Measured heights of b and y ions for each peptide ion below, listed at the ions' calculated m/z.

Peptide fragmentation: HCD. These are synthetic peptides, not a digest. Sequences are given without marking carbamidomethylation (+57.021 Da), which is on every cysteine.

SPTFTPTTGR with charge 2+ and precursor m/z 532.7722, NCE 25
[531.289, 100] [y5];
[632.336, 72] [y6];
[880.452, 44] [y8];
[779.405, 43] [y7];
[489.256, 36] [y9^2];
[185.092, 24] [b2];
[534.256, 23] [b5];
[286.140, 16] [b3];
[433.208, 10] [b4];
[175.119, 8] [y1];
[434.236, 7] [y4];
[440.730, 6] [y8^2];
[316.672, 5] [y6^2];
[890.425, 3] [b9];
[266.148, 2] [y5^2];
[333.188, 2] [y3];
[232.140, 2] [y2]

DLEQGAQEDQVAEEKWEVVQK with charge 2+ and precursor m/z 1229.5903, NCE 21
[1172.077, 100] [y20^2];
[374.240, 78] [y3];
[1245.647, 70] [y10];
[275.171, 68] [y2];
[1472.774, 64] [y12];
[1213.533, 59] [b11];
[1051.013, 58] [y18^2];
[986.406, 52] [b9];
[788.430, 50] [y6];
[1156.537, 49] [b20^2];
[473.308, 49] [y4];
[1115.535, 48] [y19^2];
[986.984, 42] [y17^2];
[614.278, 36] [b6];
[1042.974, 36] [b18^2];
[602.351, 32] [y5];
[1045.568, 30] [y8];
[1174.610, 29] [y9];
[916.525, 28] [y7];
[871.379, 26] [b8];
[1344.716, 23] [y11];
[1587.801, 22] [y13];
[1413.613, 20] [b13];
[742.337, 20] [b7];
[1114.465, 19] [b10];
[1092.508, 19] [b19^2];
[1284.570, 18] [b12];
[1716.844, 16] [y14];
[1844.902, 13] [y15];
[1985.872, 13] [b17];
[486.219, 13] [b4];
[1542.655, 12] [b14];
[358.161, 12] [b3];
[958.473, 11] [y16^2];
[922.955, 9] [y15^2];
[1670.750, 8] [b15];
[229.118, 8] [b2];
[993.440, 7] [b17^2];
[543.241, 5] [b5];
[147.113, 4] [y1]

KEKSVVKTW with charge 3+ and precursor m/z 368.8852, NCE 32
[306.145, 100] [y2];
[434.240, 93] [y3];
[533.308, 57] [y4];
[205.097, 51] [y1];
[258.145, 39] [b2];
[386.240, 15] [b3];
[719.409, 12] [y6];
[424.255, 11] [y7^2];
[671.409, 11] [b6];
[632.377, 6] [y5];
[473.272, 6] [b4];
[572.340, 6] [b5];
[488.777, 5] [y8^2];
[400.255, 5] [b7^2];
[450.779, 4] [b8^2];
[267.158, 4] [y4^2];
[316.692, 2] [y5^2];
[237.140, 2] [b4^2];
[286.674, 2] [b5^2];
[336.208, 1] [b6^2];
[193.624, 1] [b3^2]

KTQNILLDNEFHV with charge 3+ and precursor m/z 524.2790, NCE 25
[585.336, 100] [b5];
[873.410, 65] [y7];
[760.326, 64] [y6];
[698.420, 60] [b6];
[349.713, 28] [b6^2];
[472.251, 25] [b4];
[293.171, 21] [b5^2];
[645.299, 20] [y5];
[437.209, 20] [y7^2];
[255.145, 10] [y2];
[986.494, 10] [y8];
[402.214, 9] [y3];
[811.504, 8] [b7];
[531.256, 8] [y4];
[118.086, 7] [y1];
[406.255, 6] [b7^2];
[380.667, 6] [y6^2];
[727.375, 5] [b12^2];
[926.531, 5] [b8];
[493.751, 4] [y8^2];
[323.153, 3] [y5^2];
[520.790, 2] [b9^2];
[236.629, 2] [b4^2];
[358.208, 2] [b3]

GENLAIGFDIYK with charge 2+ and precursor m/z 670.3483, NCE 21
[742.377, 100] [y6];
[855.461, 72] [y7];
[926.498, 69] [y8];
[485.235, 41] [b5];
[598.320, 33] [b6];
[301.114, 33] [b3];
[414.198, 28] [b4];
[685.356, 11] [y5];
[577.316, 9] [y10^2];
[1039.582, 9] [y9];
[187.071, 9] [b2];
[310.176, 9] [y2];
[538.287, 7] [y4];
[1153.625, 5] [y10];
[147.113, 5] [y1];
[655.341, 4] [b7];
[423.260, 2] [y3];
[1030.520, 2] [b10];
[802.409, 2] [b8];
[1193.584, 2] [b11];
[917.436, 1] [b9];
[520.295, 1] [y9^2];
[641.838, 1] [y11^2];
[463.753, 1] [y8^2]

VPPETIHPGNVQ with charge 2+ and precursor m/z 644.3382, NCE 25
[594.804, 100] [y11^2];
[1091.548, 54] [y10];
[197.128, 20] [b2];
[546.278, 11] [y10^2];
[514.262, 10] [y5];
[521.769, 6] [b10^2];
[774.414, 3] [b7];
[147.076, 3] [y1];
[571.304, 3] [b11^2];
[651.321, 2] [y6];
[865.453, 2] [y8];
[1141.600, 2] [b11];
[994.495, 2] [y9];
[1042.532, 1] [b10];
[1188.601, 1] [y11];
[246.145, 1] [y2];
[637.356, 1] [b6];
[764.405, 1] [y7];
[423.224, 1] [b4];
[524.271, 1] [b5];
[294.181, 1] [b3];
[360.188, 1] [y3];
[417.209, 1] [y4]